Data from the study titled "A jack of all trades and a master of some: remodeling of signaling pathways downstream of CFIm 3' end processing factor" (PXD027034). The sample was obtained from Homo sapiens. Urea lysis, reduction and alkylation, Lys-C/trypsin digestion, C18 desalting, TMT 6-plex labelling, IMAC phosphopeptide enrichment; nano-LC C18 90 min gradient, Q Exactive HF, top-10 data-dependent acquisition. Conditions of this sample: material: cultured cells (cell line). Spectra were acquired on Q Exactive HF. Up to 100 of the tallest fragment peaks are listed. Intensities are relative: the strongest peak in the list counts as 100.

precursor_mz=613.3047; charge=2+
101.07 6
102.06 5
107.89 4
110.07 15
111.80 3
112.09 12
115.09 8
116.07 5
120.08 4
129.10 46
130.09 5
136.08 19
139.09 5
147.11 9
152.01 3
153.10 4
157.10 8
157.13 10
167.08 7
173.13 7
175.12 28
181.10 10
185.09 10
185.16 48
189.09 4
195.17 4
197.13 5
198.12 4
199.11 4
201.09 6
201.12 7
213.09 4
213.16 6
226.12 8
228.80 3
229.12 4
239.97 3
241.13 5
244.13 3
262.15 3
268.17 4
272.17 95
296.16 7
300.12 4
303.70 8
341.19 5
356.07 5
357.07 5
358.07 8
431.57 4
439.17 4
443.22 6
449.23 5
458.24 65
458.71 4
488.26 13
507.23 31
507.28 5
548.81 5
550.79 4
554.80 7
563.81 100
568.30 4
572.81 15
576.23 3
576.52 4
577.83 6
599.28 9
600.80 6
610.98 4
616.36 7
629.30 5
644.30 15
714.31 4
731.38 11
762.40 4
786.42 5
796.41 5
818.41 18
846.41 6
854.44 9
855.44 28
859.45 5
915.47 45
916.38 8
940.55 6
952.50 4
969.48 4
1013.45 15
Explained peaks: 175.12 [y1] | 272.17 [y2] | 439.17 [y3] | 916.38 [y7] | 458.71 [y7 2+] | 1013.45 [y8] | 507.23 [y8 2+] | 213.16 [b2] | 341.19 [y3-H3PO4] | 488.26 [y4-H3PO4] | 616.36 [y5-H3PO4] | 731.38 [y6-H3PO4] | 818.41 [y7-H3PO4] | 915.47 [y8-H3PO4] | 458.24 [y8-H3PO4 2+] | 185.16 [a2] | 157.10 [int(PS-CO)] | 167.08 [int(PS-H2O)] | 185.09 [int(PS)] | 197.13 [int(VP)] | 244.13 [int(DK)] | 300.12 [int(PSD)] | 112.09 [imm. R-NH3] | 120.08 [imm. F]
Match: LVPSDKFS[Phospho]PR - 99%
Modified residues: phosphorylation on S8
Molecular formula: C52H85N14O18P
Monoisotopic mass: 1224.5904 Da
Precursor error: +3.6 ppm
Protein match: Centrosomal protein of 170 kDa (CEP170, Q5SW79)
Neutral mass: 1224.595 Da
Order not shown by the fragments: L1-V2, S4-F7